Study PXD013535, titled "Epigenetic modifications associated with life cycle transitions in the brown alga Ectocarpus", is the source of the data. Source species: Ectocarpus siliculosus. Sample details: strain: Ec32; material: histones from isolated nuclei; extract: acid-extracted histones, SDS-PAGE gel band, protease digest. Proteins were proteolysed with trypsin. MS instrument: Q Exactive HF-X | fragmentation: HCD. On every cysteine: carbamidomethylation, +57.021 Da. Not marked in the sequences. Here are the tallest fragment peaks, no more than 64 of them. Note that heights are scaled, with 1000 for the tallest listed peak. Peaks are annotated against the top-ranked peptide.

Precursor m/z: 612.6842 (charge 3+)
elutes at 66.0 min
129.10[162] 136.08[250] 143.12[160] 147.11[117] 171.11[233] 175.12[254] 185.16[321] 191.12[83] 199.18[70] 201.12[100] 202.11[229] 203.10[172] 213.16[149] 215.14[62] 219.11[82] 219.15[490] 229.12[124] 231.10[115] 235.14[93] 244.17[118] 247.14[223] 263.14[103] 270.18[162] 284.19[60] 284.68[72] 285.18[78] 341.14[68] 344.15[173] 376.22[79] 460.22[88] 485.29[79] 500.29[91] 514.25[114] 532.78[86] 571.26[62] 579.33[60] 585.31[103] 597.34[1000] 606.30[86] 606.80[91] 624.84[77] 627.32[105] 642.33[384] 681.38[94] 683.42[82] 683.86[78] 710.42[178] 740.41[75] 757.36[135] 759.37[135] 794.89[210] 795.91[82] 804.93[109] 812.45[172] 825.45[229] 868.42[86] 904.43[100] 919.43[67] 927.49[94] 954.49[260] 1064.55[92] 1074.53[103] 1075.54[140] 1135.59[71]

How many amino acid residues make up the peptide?
A total of 16 residues.

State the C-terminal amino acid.
Arginine (R).

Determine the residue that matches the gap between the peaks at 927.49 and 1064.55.
It works out to 137.06, which fits histidine (H) (residue mass 137.06).

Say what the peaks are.
175.12: y1 +R, 683.42: y6, 927.49: y8 +DE, 1064.55: y9 +H, 532.78: y9++, 1135.59: y10 +A, 624.84: y11++ +L, 681.38: y12++ +I, 213.16: b2 +LV, 376.22: b3 +Y, 185.16: a2, 136.08: imm Y

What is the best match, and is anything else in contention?
LVYVILAHDEPAQIVR
P(correct): 0.99
Likely also present: GLVEDIPPLDR, 2+, precursor 612.34. Ions: 171.11: b2, 270.18: b3, 500.29: y4, 514.25: b5, 597.34: y5, 710.42: y6, 825.45: y7, 954.49: y8